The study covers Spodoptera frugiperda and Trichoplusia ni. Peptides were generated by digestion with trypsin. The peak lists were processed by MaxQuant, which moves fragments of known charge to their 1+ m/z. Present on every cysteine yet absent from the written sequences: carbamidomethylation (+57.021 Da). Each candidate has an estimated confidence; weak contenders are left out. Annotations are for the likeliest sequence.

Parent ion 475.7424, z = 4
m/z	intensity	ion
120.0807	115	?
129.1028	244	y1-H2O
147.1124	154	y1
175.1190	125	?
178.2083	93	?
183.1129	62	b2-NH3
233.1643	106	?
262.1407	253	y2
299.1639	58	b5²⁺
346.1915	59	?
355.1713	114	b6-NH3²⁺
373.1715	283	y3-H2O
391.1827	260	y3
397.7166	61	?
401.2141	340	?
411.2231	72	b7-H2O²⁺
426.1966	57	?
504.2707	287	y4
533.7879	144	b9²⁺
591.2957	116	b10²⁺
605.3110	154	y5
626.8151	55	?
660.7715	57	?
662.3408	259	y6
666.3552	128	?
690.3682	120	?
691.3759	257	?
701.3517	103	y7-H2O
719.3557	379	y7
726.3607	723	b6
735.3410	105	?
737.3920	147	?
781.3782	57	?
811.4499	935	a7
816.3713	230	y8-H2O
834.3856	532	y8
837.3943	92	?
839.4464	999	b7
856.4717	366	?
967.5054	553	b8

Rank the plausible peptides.
KAHIM[+15.9949]EIQVN[+0.9840]GGTIEDK [95%]

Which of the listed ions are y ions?
y1, y2, y3, y4, y5, y6, y7 and y8.

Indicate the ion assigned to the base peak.
The ion b7 accounts for m/z 839.4464: the first 7 residues (KAHIMEI), charge 1+.